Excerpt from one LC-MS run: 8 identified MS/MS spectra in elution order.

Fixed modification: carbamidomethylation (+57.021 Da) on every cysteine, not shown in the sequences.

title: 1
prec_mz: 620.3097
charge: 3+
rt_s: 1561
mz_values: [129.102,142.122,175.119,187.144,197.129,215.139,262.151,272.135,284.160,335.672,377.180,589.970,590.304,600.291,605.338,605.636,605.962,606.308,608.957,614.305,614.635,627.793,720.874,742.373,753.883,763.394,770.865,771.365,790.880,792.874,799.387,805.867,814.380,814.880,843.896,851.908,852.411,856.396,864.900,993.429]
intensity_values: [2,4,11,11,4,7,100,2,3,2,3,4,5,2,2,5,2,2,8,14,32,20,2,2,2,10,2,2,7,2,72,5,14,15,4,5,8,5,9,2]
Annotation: 175.12 [y1 +R]; 262.15 [y2 +S]; 377.18 [y3 +D]; 335.67 [y5 2+ +HR]; 627.79 [y11 2+]; 215.14 [b2 +LT]; 605.34 [b5 +SFR]; 799.39 [b14 2+]; 770.87 [y13-NH3 2+]; 814.38 [y14-NH3 2+]; 864.90 [y15-NH3 2+]; 197.13 [b2-H2O]; 284.16 [b3-H2O]; 790.88 [b14-NH3 2+]; 187.14 [a2]; 614.31 [parent-H2O 3+]; 614.64 [parent-NH3 3+]; 272.14 [RD internal]; 771.37 [y13-NH3 2+ iso1]; 814.88 [y14-NH3 2+ iso1]
Suggested sequence: LTSFRPAACANHRDSR (confidence 0.90)
Modifications: only the fixed ones; Monoisotopic mass: 1857.9016 Da; Precursor error: +3.0 ppm; Explained intensity: 80%; Organism: Homo sapiens; Order not fixed by the main ion series: L1-T2, S3-R5, P6-N11, H12-R13

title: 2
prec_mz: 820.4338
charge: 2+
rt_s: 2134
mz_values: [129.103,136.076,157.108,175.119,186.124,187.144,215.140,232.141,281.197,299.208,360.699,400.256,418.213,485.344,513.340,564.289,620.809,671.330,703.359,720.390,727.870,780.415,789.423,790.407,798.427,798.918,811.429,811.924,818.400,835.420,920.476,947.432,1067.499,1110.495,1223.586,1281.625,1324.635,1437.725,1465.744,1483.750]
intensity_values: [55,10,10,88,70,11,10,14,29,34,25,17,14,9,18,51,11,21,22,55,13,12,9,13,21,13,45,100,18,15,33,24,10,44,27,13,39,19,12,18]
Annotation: 175.12 [y1 +R]; 232.14 [y2 +G]; 564.29 [y5 +GFQ]; 720.39 [y6 +R]; 835.42 [y7 +D]; 418.21 [y7 2+]; 620.81 [y10 2+ +LYE]; 671.33 [y11 2+ +T]; 727.87 [y12 2+ +I]; 186.12 [b2 +GK]; 299.21 [b3 +I]; 400.26 [b4 +T]; 513.34 [b5 +L]; 920.48 [b8 +YED]; 1465.74 [b13]; 157.11 [y1-H2O]; 703.36 [y6-NH3]; 818.40 [y7-NH3]; 947.43 [y8-NH3]; 1110.50 [y9-NH3]; 1223.59 [y10-NH3]; 1324.64 [y11-NH3]; 1437.73 [y12-NH3]; 281.20 [b3-H2O]; 485.34 [a5]; 811.43 [parent-H2O 2+]; 811.92 [parent-NH3 2+]; 187.14 [IT-CO internal]; 215.14 [IT internal]; 136.08 [Imm-Y]
Suggested sequence: GKITLYEDRGFQGR (confidence 0.99)
Modifications: none; Monoisotopic mass: 1638.8478 Da; Precursor error: +3.2 ppm; Explained intensity: 82%; Organism: Homo sapiens; Order not fixed by the main ion series: G1-K2, Y6-E7, G10-Q12

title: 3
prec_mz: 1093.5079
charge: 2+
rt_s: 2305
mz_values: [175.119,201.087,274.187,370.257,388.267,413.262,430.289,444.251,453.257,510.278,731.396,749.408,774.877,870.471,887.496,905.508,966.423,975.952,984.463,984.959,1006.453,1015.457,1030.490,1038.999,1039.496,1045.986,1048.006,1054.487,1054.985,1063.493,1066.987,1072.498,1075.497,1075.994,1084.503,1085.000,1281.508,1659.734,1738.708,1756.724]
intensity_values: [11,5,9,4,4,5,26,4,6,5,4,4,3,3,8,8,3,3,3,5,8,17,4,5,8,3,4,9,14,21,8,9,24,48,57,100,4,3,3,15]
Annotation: 175.12 [y1 +R]; 274.19 [y2 +V]; 430.29 [y3 +R]; 749.41 [y6 +GFD]; 905.51 [y7 +R]; 201.09 [b2 +AE]; 1281.51 [b12]; 1756.72 [b16]; 1006.45 [b18 2+ +RV]; 413.26 [y3-NH3]; 731.40 [y6-H2O]; 887.50 [y7-H2O]; 774.88 [y13-NH3 2+]; 984.46 [y17-H2O 2+]; 984.96 [y17-NH3 2+]; 1738.71 [b16-H2O]; 1084.50 [parent-H2O 2+]; 1085.00 [parent-NH3 2+]
Suggested sequence: AEFSGECSNLADRGFDRVR (confidence 0.90)
Modifications: only the fixed ones; Monoisotopic mass: 2184.9971 Da; Precursor error: +1.9 ppm; Explained intensity: 57%; Organism: Homo sapiens; Order not fixed by the main ion series: A1-E2, F3-D12, G14-D16

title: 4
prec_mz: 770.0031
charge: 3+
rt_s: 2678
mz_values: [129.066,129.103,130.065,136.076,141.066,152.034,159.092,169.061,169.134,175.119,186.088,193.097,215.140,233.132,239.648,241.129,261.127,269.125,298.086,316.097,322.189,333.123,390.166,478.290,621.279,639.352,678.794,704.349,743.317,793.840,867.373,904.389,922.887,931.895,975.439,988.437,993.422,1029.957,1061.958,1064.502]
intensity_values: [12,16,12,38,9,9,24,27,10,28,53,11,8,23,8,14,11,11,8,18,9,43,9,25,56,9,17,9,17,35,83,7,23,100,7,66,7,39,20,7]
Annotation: 175.12 [y1 +R]; 322.19 [y2 +F]; 478.29 [y3 +R]; 239.65 [y3 2+]; 621.28 [y9 2+]; 678.79 [y10 2+ +D]; 743.32 [y11 2+ +E]; 793.84 [y12 2+ +T]; 867.37 [y13 2+ +F]; 931.90 [y14 2+ +E]; 988.44 [y15 2+ +I]; 1061.96 [y16 2+ +M[Oxidation]]; 186.09 [b2 +GQ]; 333.12 [b3 +M[Oxidation]]; 704.35 [y5-NH3]; 1064.50 [y8-NH3]; 922.89 [y14-H2O 2+]; 1029.96 [y16-CH4SO 2+]; 169.06 [b2-NH3]; 269.13 [b3-CH4SO]; 316.10 [b3-NH3]; 233.13 [M[Oxidation]I-CO internal]; 261.13 [M[Oxidation]I internal]
Suggested sequence: GQM[Oxidation]IEFTEDCSCLQDRFR (confidence 0.99)
Modifications: oxidation on M3; Monoisotopic mass: 2306.9718 Da; Precursor error: +6.8 ppm; Explained intensity: 78%; Organism: Homo sapiens; Order not fixed by the main ion series: G1-Q2, C10-D15

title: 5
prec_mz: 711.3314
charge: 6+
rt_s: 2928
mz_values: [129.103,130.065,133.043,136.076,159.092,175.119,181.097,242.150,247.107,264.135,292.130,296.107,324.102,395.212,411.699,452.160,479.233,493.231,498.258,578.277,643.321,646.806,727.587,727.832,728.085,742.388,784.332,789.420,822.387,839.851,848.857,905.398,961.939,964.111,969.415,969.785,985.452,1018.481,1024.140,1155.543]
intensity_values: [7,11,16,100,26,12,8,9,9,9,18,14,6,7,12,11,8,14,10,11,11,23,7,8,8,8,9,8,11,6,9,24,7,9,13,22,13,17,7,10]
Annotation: 175.12 [y1 +R]; 498.26 [y3 +HW]; 789.42 [y5 +YK]; 395.21 [y5 2+]; 1018.48 [y8 +GGD]; 1155.54 [y9 +H]; 578.28 [y9 2+]; 646.81 [y10 2+ +H]; 784.33 [y12 2+ +CD]; 848.86 [y13 2+ +E]; 905.40 [y14 2+ +L]; 961.94 [y15 2+ +I]; 969.79 [y23 3+]; 1024.14 [y24 3+ +Y]; 242.15 [b2 +IQ]; 643.32 [b6]; 742.39 [b7 +V]; 839.85 [y13-H2O 2+]; 264.14 [YQ-CO internal]; 292.13 [YQ internal]; 296.11 [CY-CO internal]; 324.10 [CY internal]; 452.16 [CYQ internal]; 133.04 [Imm-C(cam)]; 136.08 [Imm-Y]; 159.09 [Imm-W]
Suggested sequence: IQSGAWVCYQYPGYRGYQYILECDHHGGDYKHWR (confidence 0.90)
Modifications: only the fixed ones; Monoisotopic mass: 4261.9064 Da; Precursor error: +9.0 ppm; Explained intensity: 75%; Organism: Homo sapiens; Order not fixed by the main ion series: I1-Q2, S3-W6, C8-Q10, P12-Y19, C23-D24, G27-D29, Y30-K31, H32-W33

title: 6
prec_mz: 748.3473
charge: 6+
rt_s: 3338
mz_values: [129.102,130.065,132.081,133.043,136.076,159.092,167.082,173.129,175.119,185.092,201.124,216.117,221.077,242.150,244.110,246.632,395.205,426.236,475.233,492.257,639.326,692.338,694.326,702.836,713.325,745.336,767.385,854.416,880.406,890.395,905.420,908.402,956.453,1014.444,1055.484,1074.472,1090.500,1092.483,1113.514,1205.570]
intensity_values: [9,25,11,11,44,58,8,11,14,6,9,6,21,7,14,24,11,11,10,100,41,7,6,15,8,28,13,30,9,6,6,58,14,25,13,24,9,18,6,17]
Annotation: 175.12 [y1 +R]; 395.21 [y3 +GY]; 492.26 [y4 +P]; 246.63 [y4 2+]; 639.33 [y5 +F]; 767.39 [y6 +Q]; 854.42 [y7 +S]; 1014.44 [y8 +C]; 1113.51 [y9 +V]; 745.34 [b7]; 908.40 [b8 +Y]; 1092.48 [b10 +PS]; 1205.57 [b11 +L]; 702.84 [b13 2+ +QA]; 475.23 [y4-NH3]; 890.40 [b8-H2O]; 1074.47 [b10-H2O]; 694.33 [b13-NH3 2+]; 880.41 [a8]; 167.08 [PS-H2O internal]; 173.13 [LS-CO internal]; 185.09 [PS internal]; 201.12 [LS internal]; 242.15 [LQ internal]; 244.11 [GW internal]; 426.24 [PSLQ internal]; 133.04 [Imm-C(cam)]; 136.08 [Imm-Y]; 159.09 [Imm-W]
Suggested sequence: KGELSDDYPSLQAMGWEGNEVGSFHVHSGAWVCSQFPGYR (confidence 0.90)
Modifications: only the fixed ones; Monoisotopic mass: 4484.0015 Da; Precursor error: +8.6 ppm; Explained intensity: 83%; Organism: Homo sapiens; Order not fixed by the main ion series: K1-D7, P9-S10, Q12-A13, M14-W31, G38-Y39

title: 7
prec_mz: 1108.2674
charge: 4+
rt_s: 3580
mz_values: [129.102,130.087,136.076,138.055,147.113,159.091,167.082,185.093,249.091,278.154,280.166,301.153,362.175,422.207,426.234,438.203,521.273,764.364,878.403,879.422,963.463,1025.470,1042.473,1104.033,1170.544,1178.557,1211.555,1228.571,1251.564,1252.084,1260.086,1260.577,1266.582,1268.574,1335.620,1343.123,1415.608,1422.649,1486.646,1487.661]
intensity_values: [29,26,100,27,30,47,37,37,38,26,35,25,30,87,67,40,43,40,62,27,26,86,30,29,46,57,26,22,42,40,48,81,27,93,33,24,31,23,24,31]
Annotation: 147.11 [y1 +K]; 278.15 [y2 +M]; 422.21 [y4 +GS]; 521.27 [y5 +V]; 764.36 [y7 +NE]; 878.40 [y8 +N]; 1025.47 [y9 +F]; 1211.56 [y10 +W]; 1268.57 [y11 +G]; 1415.61 [y12 +M[Oxidation]]; 1486.65 [y13 +A]; 249.09 [b2 +M[Oxidation]T]; 362.18 [b3 +I]; 963.46 [b15 2+]; 1178.56 [b19 2+]; 1260.09 [b20 2+ +Y]; 129.10 [y1-H2O]; 130.09 [y1-NH3]; 1422.65 [y13-CH4SO]; 185.09 [b2-CH4SO]; 1343.12 [b22-H2O 2+]; 426.23 [PSLQ internal]; 136.08 [Imm-Y]; 159.09 [Imm-W]; 1260.58 [b20 2+ iso1]; 1487.66 [y13 iso1]
Suggested sequence: M[Oxidation]TIFEKENFIGRQWEISDDYPSLQAM[Oxidation]GWFNNEVGSMK (confidence 0.90)
Modifications: oxidation on M1 and oxidation on M26; Monoisotopic mass: 4429.0130 Da; Precursor error: +6.2 ppm; Explained intensity: 72%; Organism: Homo sapiens; Order not fixed by the main ion series: M1-T2, F4-E15, I16-D19, P21-Q24, N31-E32, G34-S35

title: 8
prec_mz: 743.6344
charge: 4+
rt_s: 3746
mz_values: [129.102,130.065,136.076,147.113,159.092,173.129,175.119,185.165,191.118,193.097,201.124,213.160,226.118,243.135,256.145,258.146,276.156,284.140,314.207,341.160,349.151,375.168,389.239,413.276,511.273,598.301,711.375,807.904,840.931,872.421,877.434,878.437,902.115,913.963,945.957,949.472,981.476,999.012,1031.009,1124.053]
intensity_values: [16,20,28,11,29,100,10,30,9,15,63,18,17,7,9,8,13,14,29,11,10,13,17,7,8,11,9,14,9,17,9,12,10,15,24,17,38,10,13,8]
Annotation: 147.11 [y1 +K]; 276.16 [y2 +E]; 389.24 [y3 +L]; 807.90 [y13 2+]; 872.42 [y14 2+ +E]; 945.96 [y15 2+ +F]; 981.48 [y16 2+ +A]; 1031.01 [y17 2+ +V]; 1124.05 [y18 2+ +W]; 201.12 [b2 +SI]; 314.21 [b3 +I]; 413.28 [b4 +V]; 129.10 [y1-H2O]; 258.15 [y2-H2O]; 913.96 [y15-CH4SO 2+]; 949.47 [y16-CH4SO 2+]; 999.01 [y17-CH4SO 2+]; 173.13 [a2]; 185.17 [IV-CO internal]; 213.16 [IV internal]; 226.12 [AGP internal]; 243.14 [LE internal]; 256.15 [PW-CO internal]; 284.14 [PW internal]; 341.16 [GPW internal]; 349.15 [SNF internal]; 159.09 [Imm-W]
Suggested sequence: SIIVSAGPWVAFEQSNFRGEM[Oxidation]FILEK (confidence 0.90)
Modifications: oxidation on M21; Monoisotopic mass: 2970.4950 Da; Precursor error: +4.5 ppm; Explained intensity: 78%; Organism: Homo sapiens; Order not fixed by the main ion series: S1-I2, S5-P8, Q14-I23

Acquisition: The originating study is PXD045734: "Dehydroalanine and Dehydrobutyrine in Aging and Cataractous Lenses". Species of origin: Homo sapiens. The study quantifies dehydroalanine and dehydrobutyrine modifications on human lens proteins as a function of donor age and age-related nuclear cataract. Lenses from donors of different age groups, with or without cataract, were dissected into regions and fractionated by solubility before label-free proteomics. Sample details: material: lens fiber cells; extract: urea-soluble fraction; lens region: inner nucleus. The protease here was trypsin. Recorded with HCD fragmentation (instrument: Q Exactive).